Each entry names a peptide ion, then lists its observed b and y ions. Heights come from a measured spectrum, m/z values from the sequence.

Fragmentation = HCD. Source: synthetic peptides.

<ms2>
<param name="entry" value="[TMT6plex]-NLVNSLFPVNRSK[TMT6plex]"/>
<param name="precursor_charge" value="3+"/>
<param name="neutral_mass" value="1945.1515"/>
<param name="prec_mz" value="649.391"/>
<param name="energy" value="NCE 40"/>
<masses>310.208 344.213 367.230 376.276 457.297 463.308 465.290 538.824 556.366 595.366 619.409 638.882 670.409 695.904 733.452 742.433 745.438 757.441 785.949 801.980 832.520 870.525 929.573 1017.593 1076.641 1189.725 1276.757 1390.800 1489.869 1602.953</masses>
<heights>4 81 5 29 78 44 33 15 65 8 4 12 54 27 9 7 26 100 3 18 6 58 84 35 39 12 15 29 8 2</heights>
<ion>"y3^2" "b1" "y4^2" "y1" "b2" "y2" "y6^2" "y7^2" "b3" "y8^2" "y3" "y9^2" "b4" "y10^2" "y4" "b11^2" "y11^2" "b5" "b12^2" "y12^2" "y5" "b6" "y6" "b7" "y7" "y8" "y9" "y10" "y11" "y12"</ion>
</ms2>

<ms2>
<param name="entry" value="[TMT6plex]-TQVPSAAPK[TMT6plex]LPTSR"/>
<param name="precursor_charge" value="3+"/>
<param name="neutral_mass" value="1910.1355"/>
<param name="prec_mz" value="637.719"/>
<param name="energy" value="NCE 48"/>
<masses>175.119 262.151 331.218 363.199 459.276 460.251 514.327 549.845 558.345 573.336 628.880 655.398 669.911 677.406 726.940 742.430 813.467 884.504 1027.646 1098.683 1353.805 1452.874</masses>
<heights>37 6 48 1 100 25 8 3 47 9 2 1 3 4 1 8 6 4 7 2 5 1</heights>
<ion>"y1" "y2" "b1" "y3" "b2" "y4" "y7^2" "y8^2" "b3" "y5" "y10^2" "b4" "b9^2" "y11^2" "y12^2" "b5" "b6" "b7" "y7" "y8" "y11" "y12"</ion>
</ms2>

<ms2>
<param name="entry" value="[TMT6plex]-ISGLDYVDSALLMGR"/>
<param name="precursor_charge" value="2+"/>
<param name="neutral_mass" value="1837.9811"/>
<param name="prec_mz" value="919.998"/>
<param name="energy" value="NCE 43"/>
<masses>175.119 232.140 343.254 363.181 430.286 476.265 487.308 589.349 600.392 660.386 715.419 747.418 862.445 878.482 961.514 977.551 1092.578 1124.577 1179.609 1239.604 1250.647 1496.741</masses>
<heights>48 16 53 11 24 12 23 7 17 11 89 100 7 47 4 7 12 27 9 2 7 5</heights>
<ion>"y1" "y2" "b1" "y3" "b2" "y4" "b3" "y5" "b4" "y6" "b5" "y7" "y8" "b6" "y9" "b7" "b8" "y10" "b9" "y11" "b10" "y14"</ion>
</ms2>

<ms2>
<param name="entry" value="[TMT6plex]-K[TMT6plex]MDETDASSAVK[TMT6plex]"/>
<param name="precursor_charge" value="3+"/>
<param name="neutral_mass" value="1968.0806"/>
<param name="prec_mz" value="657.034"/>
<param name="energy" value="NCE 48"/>
<masses>294.218 359.738 376.276 417.251 475.344 481.773 532.297 546.381 587.428 589.810 625.329 633.413 668.845 720.445 791.482 833.496 962.538 1136.600 1178.613</masses>
<heights>14 6 78 100 32 17 8 15 14 98 12 15 9 10 7 13 4 2 6</heights>
<ion>"b1^2" "b2^2" "y1" "b3^2" "y2" "b4^2" "b5^2" "y3" "b1" "b6^2" "b7^2" "y4" "b8^2" "y5" "y6" "b3" "b4" "y9" "b6"</ion>
</ms2>

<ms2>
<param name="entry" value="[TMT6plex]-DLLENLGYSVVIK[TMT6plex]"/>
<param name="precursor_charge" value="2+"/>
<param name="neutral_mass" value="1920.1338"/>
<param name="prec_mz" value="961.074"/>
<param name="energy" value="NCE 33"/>
<masses>345.197 376.276 458.281 489.360 571.365 588.428 687.497 700.408 774.529 814.451 927.535 937.592 984.556 994.613 1107.698 1147.620 1221.740 1234.652 1333.720 1350.783 1432.788 1463.867 1545.873 1576.951</masses>
<heights>45 100 47 58 44 39 13 49 32 45 42 16 26 52 13 16 16 11 9 14 14 7 8 4</heights>
<ion>"b1" "y1" "b2" "y2" "b3" "y3" "y4" "b4" "y5" "b5" "b6" "y6" "b7" "y7" "y8" "b8" "y9" "b9" "b10" "y10" "b11" "y11" "b12" "y12"</ion>
</ms2>

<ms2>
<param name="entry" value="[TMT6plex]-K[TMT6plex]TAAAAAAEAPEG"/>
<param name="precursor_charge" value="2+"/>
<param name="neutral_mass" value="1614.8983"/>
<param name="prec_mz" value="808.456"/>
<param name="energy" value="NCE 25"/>
<masses>205.082 302.135 373.172 486.816 522.334 557.853 573.251 587.428 622.374 657.893 706.419 770.940 830.550 901.587 972.624 1043.661 1114.698 1243.741 1314.778</masses>
<heights>1 64 12 4 10 14 1 1 48 100 1 8 1 2 3 4 5 11 28</heights>
<ion>"y2" "y3" "y4" "b6^2" "b7^2" "b8^2" "y6" "b1" "b9^2" "b10^2" "b11^2" "b12^2" "b4" "b5" "b6" "b7" "b8" "b9" "b10"</ion>
</ms2>

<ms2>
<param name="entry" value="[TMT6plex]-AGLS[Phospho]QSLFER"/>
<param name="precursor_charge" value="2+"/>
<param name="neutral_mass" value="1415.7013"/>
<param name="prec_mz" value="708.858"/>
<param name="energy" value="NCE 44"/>
<masses>175.119 301.207 304.162 358.229 390.206 451.230 471.313 564.314 651.346 779.405</masses>
<heights>100 36 13 44 1 14 28 9 12 5</heights>
<ion>"y1" "b1" "y2" "b2" "y6^2" "y3" "b3" "y4" "y5" "y6"</ion>
</ms2>

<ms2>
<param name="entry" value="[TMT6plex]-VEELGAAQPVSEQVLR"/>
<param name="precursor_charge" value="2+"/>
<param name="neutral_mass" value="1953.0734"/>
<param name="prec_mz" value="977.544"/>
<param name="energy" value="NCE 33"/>
<masses>175.119 288.203 329.239 387.271 458.281 515.330 587.324 644.373 700.408 731.405 757.429 828.466 830.473 899.504 927.526 1027.562 1055.584 1124.615 1126.621 1197.659 1223.683 1254.680 1310.715 1367.764 1439.758 1496.807 1567.817 1625.849</masses>
<heights>46 9 75 5 63 36 100 6 60 17 41 51 4 52 80 84 21 2 28 13 9 43 2 19 4 11 2 13</heights>
<ion>"y1" "y2" "b1" "y3" "b2" "y4" "b3" "y5" "b4" "y6" "b5" "b6" "y7" "b7" "y8" "b8" "y9" "b9" "y10" "y11" "b10" "y12" "b11" "y13" "b12" "y14" "b13" "y15"</ion>
</ms2>

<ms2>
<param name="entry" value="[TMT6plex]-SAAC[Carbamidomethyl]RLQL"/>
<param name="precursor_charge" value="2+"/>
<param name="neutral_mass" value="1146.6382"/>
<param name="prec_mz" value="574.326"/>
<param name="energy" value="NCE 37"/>
<masses>132.102 260.160 317.202 373.245 388.208 444.750 459.276 508.779 619.307 689.376 760.413 831.451 888.492</masses>
<heights>7 18 35 4 82 21 100 57 31 8 14 26 2</heights>
<ion>"y1" "y2" "b1" "y3" "b5^2" "b6^2" "b3" "b7^2" "b4" "y5" "y6" "y7" "b6"</ion>
</ms2>

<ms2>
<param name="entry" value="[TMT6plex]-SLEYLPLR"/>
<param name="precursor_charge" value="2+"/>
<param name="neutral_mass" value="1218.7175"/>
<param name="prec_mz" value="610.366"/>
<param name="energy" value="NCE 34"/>
<masses>175.119 288.203 317.202 385.256 430.286 498.340 559.329 661.403 722.392 790.446 835.476 903.530 932.529 1045.613</masses>
<heights>100 2 24 20 11 6 40 21 38 7 44 8 4 12</heights>
<ion>"y1" "y2" "b1" "y3" "b2" "y4" "b3" "y5" "b4" "y6" "b5" "y7" "b6" "b7"</ion>
</ms2>

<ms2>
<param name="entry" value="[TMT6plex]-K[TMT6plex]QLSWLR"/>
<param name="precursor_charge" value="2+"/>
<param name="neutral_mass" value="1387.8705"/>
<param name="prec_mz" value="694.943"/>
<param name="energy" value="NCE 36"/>
<masses>175.119 288.203 458.305 474.282 551.345 561.314 587.428 607.887 715.487 802.457 828.571 915.603 1101.682 1214.766</masses>
<heights>100 10 35 12 46 8 24 41 15 17 13 25 26 60</heights>
<ion>"y1" "y2" "b4^2" "y3" "b5^2" "y4" "b1" "b6^2" "b2" "y6" "b3" "b4" "b5" "b6"</ion>
</ms2>